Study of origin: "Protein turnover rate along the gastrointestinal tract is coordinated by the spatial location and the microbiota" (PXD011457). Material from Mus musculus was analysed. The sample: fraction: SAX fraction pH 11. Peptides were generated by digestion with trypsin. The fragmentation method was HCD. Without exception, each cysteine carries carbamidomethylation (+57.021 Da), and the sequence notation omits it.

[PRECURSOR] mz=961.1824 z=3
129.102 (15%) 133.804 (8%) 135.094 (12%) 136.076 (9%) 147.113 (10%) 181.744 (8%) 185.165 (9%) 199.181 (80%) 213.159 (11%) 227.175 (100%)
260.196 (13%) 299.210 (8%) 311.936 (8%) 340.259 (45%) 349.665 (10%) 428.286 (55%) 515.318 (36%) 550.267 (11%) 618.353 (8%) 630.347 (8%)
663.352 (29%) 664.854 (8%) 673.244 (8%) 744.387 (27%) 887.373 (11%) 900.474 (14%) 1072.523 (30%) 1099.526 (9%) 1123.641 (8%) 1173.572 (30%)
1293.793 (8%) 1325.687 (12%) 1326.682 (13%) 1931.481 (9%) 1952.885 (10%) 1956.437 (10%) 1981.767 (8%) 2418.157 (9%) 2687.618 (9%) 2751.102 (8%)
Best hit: LIIVEGCQRQGAIVAVTGDGVNDSPALK selected as M+1
Match confidence: highly likely, 90%
Theoretical neutral mass: 2879.5175 Da; Intensity explained: 73%; Bonds covered: 12 of 27
Peak labels: {"227.175": "b2", "199.181": "a2", "428.286": "y4", "340.259": "b3", "515.318": "y5", "1072.523": "y11", "1173.572": "y12", "663.352": "b12++", "744.387": "y7", "129.102": "y1-H2O", "900.474": "y9", "1326.682": "b12 iso1", "260.196": "y2", "1325.687": "b12", "213.159": "internal-IV", "147.113": "y1", "185.165": "internal-IV-CO", "630.347": "y6"}